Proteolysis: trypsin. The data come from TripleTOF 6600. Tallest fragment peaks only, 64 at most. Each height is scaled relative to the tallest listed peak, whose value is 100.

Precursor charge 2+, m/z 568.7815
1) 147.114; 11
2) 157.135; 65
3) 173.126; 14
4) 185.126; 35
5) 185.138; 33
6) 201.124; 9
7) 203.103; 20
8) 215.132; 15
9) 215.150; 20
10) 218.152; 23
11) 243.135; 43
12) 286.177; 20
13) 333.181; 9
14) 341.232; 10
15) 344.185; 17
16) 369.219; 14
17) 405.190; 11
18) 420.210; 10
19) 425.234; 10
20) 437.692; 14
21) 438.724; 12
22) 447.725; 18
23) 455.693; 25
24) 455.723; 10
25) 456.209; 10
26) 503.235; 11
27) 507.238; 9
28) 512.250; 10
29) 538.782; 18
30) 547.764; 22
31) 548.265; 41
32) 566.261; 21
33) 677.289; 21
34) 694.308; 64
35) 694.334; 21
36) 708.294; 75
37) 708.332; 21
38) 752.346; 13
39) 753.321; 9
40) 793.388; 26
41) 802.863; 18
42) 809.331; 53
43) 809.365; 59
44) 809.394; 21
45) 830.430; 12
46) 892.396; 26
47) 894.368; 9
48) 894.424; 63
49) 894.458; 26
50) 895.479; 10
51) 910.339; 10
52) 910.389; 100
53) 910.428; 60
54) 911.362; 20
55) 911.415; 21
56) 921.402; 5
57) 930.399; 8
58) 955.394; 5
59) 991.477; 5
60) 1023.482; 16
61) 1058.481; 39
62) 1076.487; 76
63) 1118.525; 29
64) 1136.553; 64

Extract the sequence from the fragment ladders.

The precursor, m/z 568.7815 with charge state 2+, has neutral mass 1135.548 Da.

With water plus a proton (19.018) as the starting point, the y ladder from the C-terminus reads:
y1 147.114: +128.096 = K
y? 566.261: +419.147 = a gap that this step does not resolve
y? 694.308: +128.047 = Q
y? 793.388: +99.080 = V
y? 894.424: +101.036 = T
y? 1023.482: +129.058 = E
Last y ion to whole peptide (MH+): 113.07 = L/I

b series, read from the N-terminus, beginning at a proton (1.007):
b2 243.135: +242.128 = maybe E + L/I, or K + N; order not shown
b3 344.185: +101.050 = T

Putting the steps together: LETVQ[419.147 Da]K. This is not a full sequence. L is written for L/I.

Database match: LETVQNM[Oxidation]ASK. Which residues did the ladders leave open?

NM[Oxidation]AS accounts for the 419.147 gap (calc. 419.147).
The whole peptide comes to 1135.554 Da, against 1135.548 measured.

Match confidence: 0.98
Assignments:
mz,ion
147.114,y1
566.261,y5
694.308,y6
793.388,y7
894.424,y8
447.725,y8(2+)
1023.482,y9
512.250,y9(2+)
243.135,b2
344.185,b3
677.289,y6-NH3
438.724,y8-H2O(2+)
503.235,y9-H2O(2+)
425.234,b4-H2O